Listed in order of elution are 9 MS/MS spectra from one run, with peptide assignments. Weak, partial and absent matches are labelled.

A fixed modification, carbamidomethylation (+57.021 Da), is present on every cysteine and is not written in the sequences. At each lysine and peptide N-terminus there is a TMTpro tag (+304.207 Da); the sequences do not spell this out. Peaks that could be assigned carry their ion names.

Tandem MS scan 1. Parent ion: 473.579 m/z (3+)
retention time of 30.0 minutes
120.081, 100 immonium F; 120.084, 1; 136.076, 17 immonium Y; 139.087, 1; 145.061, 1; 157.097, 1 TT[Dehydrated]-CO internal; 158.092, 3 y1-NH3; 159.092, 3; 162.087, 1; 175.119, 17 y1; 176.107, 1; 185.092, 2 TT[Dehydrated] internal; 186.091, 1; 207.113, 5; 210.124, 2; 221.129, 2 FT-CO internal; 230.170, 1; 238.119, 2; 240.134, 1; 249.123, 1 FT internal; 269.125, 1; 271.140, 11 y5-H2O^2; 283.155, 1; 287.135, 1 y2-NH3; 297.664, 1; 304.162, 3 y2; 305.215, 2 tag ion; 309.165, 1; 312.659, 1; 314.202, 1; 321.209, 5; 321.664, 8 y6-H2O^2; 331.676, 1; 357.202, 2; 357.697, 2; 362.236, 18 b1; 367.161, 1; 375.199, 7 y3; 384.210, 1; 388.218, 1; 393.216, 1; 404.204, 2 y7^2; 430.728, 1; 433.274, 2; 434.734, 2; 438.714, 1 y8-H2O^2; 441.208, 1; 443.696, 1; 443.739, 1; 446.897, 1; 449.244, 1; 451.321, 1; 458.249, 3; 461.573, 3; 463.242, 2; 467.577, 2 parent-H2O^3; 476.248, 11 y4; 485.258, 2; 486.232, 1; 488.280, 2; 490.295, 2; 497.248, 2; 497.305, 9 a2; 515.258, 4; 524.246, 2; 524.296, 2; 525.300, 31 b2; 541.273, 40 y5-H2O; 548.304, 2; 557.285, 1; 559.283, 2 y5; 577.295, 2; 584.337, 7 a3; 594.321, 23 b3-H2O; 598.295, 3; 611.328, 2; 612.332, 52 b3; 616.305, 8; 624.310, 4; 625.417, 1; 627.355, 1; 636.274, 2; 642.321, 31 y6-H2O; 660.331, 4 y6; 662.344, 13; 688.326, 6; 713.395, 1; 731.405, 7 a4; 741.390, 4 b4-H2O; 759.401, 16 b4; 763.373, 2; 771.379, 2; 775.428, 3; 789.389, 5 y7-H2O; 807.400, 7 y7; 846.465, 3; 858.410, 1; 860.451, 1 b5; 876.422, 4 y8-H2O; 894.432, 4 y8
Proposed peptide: GYSFTT[Dehydrated]TAER, 0.65 or GYSFT[Dehydrated]TTAER, 0.15 or GYSFTTT[Dehydrated]AER, 0.10
Same sequence; the site is what is uncertain.

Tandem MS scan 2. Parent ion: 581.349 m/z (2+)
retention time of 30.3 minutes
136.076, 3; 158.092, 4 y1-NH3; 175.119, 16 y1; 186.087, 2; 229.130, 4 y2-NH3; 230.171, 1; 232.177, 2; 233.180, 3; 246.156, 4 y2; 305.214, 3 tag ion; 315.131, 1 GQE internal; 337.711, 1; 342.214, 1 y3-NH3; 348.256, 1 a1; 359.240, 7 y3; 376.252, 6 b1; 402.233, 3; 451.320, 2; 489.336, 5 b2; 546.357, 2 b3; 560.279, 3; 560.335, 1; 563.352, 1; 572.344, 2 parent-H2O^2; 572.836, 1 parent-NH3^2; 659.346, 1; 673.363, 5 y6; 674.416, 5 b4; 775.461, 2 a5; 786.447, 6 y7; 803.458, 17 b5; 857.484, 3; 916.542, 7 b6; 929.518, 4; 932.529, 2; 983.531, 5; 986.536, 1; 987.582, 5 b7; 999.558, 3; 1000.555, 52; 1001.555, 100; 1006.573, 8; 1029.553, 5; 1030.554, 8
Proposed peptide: ALGQELAR, 0.99

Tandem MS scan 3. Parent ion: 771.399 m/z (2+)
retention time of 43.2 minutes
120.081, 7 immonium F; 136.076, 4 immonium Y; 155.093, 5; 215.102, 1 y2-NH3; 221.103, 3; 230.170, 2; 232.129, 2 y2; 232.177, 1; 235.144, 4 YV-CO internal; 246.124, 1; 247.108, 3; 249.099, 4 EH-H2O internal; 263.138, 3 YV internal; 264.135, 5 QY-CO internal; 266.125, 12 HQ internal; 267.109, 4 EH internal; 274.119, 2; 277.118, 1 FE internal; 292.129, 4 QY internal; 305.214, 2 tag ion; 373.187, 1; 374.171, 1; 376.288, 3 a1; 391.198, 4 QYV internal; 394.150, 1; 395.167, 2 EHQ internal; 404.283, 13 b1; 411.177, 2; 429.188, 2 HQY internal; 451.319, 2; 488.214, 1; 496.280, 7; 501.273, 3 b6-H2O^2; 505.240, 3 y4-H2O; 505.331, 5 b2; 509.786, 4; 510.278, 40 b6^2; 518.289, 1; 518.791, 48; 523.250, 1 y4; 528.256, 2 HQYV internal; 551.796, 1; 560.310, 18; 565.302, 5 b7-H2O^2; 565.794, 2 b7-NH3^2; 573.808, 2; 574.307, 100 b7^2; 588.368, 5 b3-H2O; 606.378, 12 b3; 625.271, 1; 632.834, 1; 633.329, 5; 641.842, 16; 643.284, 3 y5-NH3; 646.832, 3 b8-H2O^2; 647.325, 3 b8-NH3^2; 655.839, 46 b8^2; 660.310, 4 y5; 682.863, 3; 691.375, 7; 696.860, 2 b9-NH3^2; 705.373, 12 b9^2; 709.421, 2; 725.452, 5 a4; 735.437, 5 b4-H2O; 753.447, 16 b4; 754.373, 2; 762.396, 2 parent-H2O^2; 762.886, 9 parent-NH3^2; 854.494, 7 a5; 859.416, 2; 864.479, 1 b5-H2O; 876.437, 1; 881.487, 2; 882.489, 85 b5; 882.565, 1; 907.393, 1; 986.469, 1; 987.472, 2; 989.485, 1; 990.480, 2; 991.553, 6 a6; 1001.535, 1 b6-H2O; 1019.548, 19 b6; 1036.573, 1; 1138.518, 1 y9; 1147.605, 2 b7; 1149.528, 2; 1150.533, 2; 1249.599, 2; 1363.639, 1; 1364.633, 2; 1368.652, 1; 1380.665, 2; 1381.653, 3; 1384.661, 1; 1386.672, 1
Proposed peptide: VTTFEHQYVN, 0.99

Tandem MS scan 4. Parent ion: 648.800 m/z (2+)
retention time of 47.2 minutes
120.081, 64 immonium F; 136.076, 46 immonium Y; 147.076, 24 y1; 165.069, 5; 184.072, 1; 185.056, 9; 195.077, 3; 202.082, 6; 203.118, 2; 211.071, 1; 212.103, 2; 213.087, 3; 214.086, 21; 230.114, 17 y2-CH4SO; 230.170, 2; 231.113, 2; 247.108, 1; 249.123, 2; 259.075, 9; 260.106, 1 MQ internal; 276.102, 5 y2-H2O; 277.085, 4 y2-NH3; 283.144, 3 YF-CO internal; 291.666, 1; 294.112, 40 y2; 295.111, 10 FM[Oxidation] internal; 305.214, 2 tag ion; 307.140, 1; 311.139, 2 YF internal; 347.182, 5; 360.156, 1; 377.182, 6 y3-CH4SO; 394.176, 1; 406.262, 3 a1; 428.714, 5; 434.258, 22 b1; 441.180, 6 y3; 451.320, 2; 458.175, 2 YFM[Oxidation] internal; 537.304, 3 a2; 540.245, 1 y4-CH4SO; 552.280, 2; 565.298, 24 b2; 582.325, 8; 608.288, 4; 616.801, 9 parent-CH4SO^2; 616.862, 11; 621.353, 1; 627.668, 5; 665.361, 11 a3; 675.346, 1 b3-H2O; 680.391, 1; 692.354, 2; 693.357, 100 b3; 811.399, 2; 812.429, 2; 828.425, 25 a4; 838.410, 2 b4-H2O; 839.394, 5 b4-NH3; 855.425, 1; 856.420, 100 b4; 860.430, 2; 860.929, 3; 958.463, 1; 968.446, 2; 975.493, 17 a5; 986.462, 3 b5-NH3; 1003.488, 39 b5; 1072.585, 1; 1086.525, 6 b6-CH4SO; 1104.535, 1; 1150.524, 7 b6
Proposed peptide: EMQYFM[Oxidation]Q, 0.99

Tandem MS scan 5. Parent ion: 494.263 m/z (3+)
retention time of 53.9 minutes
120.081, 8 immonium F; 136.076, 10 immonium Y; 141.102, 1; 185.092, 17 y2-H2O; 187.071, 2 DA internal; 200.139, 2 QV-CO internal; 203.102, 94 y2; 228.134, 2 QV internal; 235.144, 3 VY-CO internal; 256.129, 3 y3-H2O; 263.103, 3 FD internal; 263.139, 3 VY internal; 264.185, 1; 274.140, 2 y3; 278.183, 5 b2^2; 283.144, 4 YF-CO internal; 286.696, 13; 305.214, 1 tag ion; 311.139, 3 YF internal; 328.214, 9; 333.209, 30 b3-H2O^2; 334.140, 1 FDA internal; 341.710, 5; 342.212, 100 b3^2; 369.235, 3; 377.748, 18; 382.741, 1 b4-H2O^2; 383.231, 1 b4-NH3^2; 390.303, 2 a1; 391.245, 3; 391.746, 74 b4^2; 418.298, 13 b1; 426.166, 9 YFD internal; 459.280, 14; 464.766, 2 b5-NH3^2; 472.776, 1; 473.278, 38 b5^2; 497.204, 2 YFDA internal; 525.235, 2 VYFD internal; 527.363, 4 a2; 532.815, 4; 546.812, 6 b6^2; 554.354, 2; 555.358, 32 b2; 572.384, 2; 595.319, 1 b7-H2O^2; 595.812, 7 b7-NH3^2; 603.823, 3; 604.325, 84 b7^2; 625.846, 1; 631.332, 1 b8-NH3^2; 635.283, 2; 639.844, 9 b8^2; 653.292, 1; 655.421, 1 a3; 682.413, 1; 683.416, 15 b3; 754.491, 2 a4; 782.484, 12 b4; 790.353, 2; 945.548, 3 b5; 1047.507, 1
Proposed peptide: LHQVYFDAPS, 0.99

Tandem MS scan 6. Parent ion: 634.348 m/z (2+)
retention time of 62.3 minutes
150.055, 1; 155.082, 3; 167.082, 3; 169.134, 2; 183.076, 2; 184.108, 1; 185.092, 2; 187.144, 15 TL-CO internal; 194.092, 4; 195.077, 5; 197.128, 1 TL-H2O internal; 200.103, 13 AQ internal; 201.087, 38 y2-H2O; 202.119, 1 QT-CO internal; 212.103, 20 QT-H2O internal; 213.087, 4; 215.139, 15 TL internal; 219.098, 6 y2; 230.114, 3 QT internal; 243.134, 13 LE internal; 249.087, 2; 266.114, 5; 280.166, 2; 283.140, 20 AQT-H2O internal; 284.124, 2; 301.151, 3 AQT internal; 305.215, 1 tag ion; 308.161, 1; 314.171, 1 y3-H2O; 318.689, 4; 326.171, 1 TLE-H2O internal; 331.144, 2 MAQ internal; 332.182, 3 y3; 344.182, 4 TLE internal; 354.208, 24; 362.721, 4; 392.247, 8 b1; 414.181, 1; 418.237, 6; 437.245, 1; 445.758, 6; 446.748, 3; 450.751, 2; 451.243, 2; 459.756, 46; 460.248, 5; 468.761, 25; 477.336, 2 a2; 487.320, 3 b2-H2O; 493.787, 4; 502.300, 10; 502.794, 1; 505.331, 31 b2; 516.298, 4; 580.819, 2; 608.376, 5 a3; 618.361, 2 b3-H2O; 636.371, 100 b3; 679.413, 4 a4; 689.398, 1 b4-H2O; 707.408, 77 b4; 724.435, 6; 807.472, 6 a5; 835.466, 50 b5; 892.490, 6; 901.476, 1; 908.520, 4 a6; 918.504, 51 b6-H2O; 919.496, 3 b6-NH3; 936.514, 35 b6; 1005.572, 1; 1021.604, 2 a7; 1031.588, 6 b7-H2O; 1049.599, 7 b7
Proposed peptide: SLMAQTLEA, 0.99

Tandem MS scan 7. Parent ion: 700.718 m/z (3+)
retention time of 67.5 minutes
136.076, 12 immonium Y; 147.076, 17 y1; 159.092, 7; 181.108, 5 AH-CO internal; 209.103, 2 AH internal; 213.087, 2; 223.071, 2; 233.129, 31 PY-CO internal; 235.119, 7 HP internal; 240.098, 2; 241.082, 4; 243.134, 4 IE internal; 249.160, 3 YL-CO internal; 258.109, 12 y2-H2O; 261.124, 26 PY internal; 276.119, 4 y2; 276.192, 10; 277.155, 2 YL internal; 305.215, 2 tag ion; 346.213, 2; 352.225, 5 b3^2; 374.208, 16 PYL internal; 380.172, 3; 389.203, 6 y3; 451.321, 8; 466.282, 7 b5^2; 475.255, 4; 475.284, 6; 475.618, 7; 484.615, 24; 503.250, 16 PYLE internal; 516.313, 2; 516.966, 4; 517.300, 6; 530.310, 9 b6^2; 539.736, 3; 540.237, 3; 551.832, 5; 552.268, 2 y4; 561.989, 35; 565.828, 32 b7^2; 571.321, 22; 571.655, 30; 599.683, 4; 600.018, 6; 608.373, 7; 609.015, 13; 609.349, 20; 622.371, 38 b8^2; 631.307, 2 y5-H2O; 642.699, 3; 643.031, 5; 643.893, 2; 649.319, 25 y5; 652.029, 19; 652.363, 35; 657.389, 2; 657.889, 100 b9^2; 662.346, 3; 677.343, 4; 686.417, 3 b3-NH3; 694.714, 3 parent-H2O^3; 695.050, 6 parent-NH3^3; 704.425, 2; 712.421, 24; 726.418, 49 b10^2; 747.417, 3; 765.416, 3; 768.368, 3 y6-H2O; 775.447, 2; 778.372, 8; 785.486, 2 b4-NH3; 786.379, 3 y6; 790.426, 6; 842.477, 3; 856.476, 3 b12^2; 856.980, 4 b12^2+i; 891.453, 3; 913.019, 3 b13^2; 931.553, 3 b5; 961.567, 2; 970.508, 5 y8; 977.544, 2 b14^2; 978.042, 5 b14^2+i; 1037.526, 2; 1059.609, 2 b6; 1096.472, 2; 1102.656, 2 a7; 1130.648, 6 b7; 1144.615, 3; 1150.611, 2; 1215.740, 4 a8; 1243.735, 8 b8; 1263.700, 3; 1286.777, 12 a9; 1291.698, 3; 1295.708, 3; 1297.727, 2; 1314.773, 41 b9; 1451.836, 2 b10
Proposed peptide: RIEVEQALAHPYLEQ, 0.99

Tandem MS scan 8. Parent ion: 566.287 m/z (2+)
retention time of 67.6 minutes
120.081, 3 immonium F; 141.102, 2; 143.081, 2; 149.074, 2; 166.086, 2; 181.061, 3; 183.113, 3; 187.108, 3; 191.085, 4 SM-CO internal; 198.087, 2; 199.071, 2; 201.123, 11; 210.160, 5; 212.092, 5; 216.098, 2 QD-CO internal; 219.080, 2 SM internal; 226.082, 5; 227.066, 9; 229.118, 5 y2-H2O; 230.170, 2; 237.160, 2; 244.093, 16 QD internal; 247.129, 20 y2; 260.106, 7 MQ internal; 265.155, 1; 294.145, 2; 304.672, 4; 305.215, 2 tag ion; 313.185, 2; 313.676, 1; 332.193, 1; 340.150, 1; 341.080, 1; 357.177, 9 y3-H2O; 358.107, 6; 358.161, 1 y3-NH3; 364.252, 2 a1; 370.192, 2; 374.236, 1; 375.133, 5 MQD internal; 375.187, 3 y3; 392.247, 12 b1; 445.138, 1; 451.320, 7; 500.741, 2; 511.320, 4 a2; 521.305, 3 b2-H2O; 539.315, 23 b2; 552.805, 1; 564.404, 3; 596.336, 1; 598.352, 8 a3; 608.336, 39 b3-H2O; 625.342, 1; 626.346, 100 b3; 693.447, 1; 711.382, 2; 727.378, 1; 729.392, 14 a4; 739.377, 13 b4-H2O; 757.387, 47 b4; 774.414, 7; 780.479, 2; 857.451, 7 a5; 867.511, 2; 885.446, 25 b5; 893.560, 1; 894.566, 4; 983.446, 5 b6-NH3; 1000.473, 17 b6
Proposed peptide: SFSMQDL, 0.99

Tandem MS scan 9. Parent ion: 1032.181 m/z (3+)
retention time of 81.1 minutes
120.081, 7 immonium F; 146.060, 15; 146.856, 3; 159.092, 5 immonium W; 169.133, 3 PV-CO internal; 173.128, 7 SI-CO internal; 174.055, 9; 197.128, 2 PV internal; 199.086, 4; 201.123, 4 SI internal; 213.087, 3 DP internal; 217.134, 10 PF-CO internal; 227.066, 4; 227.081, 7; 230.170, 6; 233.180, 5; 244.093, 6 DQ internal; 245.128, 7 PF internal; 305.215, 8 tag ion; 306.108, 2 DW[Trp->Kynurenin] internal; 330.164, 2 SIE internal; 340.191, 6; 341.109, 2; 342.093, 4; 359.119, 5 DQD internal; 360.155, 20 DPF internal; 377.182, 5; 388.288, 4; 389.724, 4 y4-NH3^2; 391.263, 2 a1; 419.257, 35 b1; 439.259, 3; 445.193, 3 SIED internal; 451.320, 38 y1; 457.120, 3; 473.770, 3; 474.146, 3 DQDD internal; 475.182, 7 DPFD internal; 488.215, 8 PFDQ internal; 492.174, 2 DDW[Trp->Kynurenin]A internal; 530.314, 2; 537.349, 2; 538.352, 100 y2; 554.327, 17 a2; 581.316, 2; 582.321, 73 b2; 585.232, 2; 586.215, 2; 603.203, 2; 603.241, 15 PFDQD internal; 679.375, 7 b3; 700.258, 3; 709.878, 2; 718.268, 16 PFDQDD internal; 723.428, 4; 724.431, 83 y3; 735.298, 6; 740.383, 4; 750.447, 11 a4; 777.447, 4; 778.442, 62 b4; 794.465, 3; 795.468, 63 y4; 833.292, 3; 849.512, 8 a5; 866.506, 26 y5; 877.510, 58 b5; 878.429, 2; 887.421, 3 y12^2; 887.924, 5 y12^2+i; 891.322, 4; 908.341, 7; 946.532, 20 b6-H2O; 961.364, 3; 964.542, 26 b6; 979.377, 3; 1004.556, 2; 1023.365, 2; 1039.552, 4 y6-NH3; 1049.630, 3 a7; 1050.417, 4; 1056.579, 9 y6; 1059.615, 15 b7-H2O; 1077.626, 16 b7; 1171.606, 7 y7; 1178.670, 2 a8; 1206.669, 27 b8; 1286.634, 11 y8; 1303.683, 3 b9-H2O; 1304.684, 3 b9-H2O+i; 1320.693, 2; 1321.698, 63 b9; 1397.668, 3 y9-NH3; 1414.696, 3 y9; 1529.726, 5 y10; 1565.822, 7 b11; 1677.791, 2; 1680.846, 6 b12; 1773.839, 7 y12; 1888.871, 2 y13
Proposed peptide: NYPVVSIEDPFDQDDW[Trp->Kynurenin]AAWSK, 0.90

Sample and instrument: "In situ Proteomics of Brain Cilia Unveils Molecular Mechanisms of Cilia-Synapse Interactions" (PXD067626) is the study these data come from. The sample under study is from Mus musculus. The enzyme used for digestion was trypsin. Fragmented by HCD.